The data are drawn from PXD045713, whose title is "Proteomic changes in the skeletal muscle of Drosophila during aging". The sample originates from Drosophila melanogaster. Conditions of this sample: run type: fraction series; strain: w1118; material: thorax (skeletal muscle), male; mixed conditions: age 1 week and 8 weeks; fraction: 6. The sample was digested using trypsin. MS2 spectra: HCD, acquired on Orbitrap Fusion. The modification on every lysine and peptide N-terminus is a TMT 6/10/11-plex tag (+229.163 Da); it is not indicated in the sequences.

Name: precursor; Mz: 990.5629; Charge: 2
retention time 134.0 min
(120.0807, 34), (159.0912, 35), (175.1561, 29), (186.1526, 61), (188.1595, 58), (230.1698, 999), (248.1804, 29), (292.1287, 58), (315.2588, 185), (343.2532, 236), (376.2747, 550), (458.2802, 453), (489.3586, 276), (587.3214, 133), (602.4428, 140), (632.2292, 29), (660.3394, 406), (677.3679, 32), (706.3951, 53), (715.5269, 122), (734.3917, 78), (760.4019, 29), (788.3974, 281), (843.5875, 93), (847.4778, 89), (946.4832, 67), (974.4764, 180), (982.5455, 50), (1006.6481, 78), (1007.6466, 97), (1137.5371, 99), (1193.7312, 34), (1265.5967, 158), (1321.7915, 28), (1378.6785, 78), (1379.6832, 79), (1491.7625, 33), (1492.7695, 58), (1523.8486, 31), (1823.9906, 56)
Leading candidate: IDSDQWYQLLLK, near certain
Mods: only the fixed ones; Elemental formula: C87[13C]8H148N18[15N]2O25; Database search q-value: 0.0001; Precursor neutral mass: 1979.111 Da
Assignments: 376.27 = y1; 489.36 = y2; 602.44 = y3; 715.53 = y4; 843.59 = y5; 1006.65 = y6; 343.25 = b1; 458.28 = b2; 660.34 = b4; 788.40 = b5; 974.48 = b6; 1137.54 = b7; 1265.60 = b8; 1378.68 = b9; 1491.76 = b10; 315.26 = a1; 760.40 = a5; 946.48 = a6; 292.13 = internal-YQ; 159.09 = Imm-W; 230.17 = whole tag; 1007.65 = y6 M+1; 1379.68 = b9 M+1; 1492.77 = b10 M+1